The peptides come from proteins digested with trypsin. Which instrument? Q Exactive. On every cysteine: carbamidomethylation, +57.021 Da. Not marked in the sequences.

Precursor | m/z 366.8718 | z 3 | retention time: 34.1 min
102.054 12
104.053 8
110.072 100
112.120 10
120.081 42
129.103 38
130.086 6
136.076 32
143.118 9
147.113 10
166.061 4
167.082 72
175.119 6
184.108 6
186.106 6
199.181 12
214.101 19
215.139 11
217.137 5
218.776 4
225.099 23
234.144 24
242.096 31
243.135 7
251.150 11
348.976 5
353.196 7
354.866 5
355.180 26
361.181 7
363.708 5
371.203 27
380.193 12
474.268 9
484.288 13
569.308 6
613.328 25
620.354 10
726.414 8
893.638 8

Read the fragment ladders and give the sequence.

Precursor record: m/z 366.8718 | charge 3+ | neutral mass 1097.594 Da.

y-ion ladder, read starting at the C-terminus, from H2O plus a proton (19.018):
y1 147.113: +128.095 = K
y2 234.144: +87.031 = S
y3 371.203: +137.059 = H
y4 484.288: +113.085 = L/I
y5 613.328: +129.040 = E
y6 726.414: +113.086 = L/I
What is left from the last y ion to MH+: 372.19 = residues left unassigned

These singly charged ions give only part of the sequence: <372.19>LELHSK. L = Leu or Ile.

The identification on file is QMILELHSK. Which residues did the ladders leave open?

372.19 Da is QMI, whose residues add up to 372.183.
Whole peptide: calculated 1097.590 Da, measured 1097.594.

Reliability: 99%
Peak identities: 147.11: y1, 234.14: y2, 371.20: y3, 186.11: y3 2+, 484.29: y4, 613.33: y5, 726.41: y6, 363.71: y6 2+, 129.10: y1-H2O, 130.09: y1-NH3, 353.20: y3-H2O, 242.10: b2-H2O, 355.18: b3-H2O, 215.14: int. LE-CO, 225.10: int. HS, 243.14: int. LE, 251.15: int. LH, 380.19: int. ELH, 102.05: imm. E, 104.05: imm. M, 110.07: imm. H